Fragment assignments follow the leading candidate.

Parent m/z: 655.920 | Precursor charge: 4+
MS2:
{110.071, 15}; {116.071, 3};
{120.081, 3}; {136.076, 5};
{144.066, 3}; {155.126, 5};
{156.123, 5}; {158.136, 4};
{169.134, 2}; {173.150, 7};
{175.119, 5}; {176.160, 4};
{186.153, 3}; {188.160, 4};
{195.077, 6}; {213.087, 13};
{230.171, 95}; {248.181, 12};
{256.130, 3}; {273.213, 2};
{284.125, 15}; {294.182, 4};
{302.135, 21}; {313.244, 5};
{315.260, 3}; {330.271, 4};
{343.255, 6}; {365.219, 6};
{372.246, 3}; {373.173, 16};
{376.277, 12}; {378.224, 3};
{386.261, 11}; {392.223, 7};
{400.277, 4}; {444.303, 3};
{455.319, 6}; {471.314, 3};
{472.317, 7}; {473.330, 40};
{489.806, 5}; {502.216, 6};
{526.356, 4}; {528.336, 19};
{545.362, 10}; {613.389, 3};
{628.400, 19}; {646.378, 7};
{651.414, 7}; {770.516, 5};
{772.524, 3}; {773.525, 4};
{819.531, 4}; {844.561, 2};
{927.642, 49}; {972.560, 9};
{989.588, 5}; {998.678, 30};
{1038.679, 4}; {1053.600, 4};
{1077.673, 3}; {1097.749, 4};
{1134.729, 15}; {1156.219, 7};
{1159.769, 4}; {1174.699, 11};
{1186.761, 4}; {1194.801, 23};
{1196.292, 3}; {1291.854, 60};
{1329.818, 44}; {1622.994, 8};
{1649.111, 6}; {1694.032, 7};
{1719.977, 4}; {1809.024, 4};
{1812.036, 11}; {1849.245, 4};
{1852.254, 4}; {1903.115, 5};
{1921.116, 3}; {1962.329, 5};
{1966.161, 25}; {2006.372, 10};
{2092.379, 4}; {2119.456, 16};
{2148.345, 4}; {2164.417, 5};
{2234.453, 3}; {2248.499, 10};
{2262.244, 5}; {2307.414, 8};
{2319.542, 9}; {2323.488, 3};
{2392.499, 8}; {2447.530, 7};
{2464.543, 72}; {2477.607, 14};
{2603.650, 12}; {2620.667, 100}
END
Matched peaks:
- a1, 116.071
- b1, 144.066
- b2-H2O, 213.087
- intact tag, 230.171
- b3-H2O, 284.125
- int(PPV), 294.182
- b3, 302.135
- int(PPVA), 365.219
- b4, 373.173
- y1, 376.277
- y2-H2O, 455.319
- y2, 473.330
- b5, 502.216
- int(APK[TMT6plex]), 526.356
- precursor-H2O++++, 651.414
- int(PPVAPK[TMT6plex]), 819.531
- y4, 927.642
- b7, 972.560
- y5, 998.678
- y6, 1097.749
- y7, 1194.801
- y8, 1291.854
- b8, 1329.818
- b11, 1622.994
- y9, 1649.111
- b12, 1694.032
- y10, 2006.372
- y11, 2119.456
- b14, 2148.345
- y12, 2248.499
- y13, 2319.542
- y15, 2477.607
- precursor, 2620.667
Interpretation: [Acetyl]-TSAAEIK[TMT6plex]K[TMT6plex]PPVAPK[TMT6plex]PK[TMT6plex] [almost certain, 99%]
Mods: acetylation on the N-terminus, a TMT 6/10/11-plex tag on K7, a TMT 6/10/11-plex tag on K8, a TMT 6/10/11-plex tag on K14 and a TMT 6/10/11-plex tag on K16
Chemical formula: C110[13C]16H214N24[15N]4O30
Calculated mass: 2619.6499 Da
Bond coverage: 13 of 15
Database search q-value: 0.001
From protein: FYVE, RhoGEF and PH domain-containing protein 6 (FGD6, Q6ZV73)
Residues: 2-17
Organism: Homo sapiens
Precursor neutral mass: 2619.651 Da
Stretches of unproven order: S2-A3, P13-K14

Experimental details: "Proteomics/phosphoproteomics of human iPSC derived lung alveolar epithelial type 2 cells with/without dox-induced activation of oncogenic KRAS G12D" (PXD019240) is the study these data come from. Derived from Homo sapiens. Conditions of this sample: strain: iPSC line with NKX2-1 GFP and SFTPC tdTomato reporters; material: iPSC-derived alveolar epithelial type 2 cells; genotype: doxycycline-inducible KRAS G12D in AAVS1; extract: whole proteome; tmt mix: doxycycline vs vehicle. Proteolytic enzyme: trypsin. Instrument | Q Exactive HF-X. Multiply charged fragments may be listed at their singly charged m/z, since the data were charge-deconvoluted.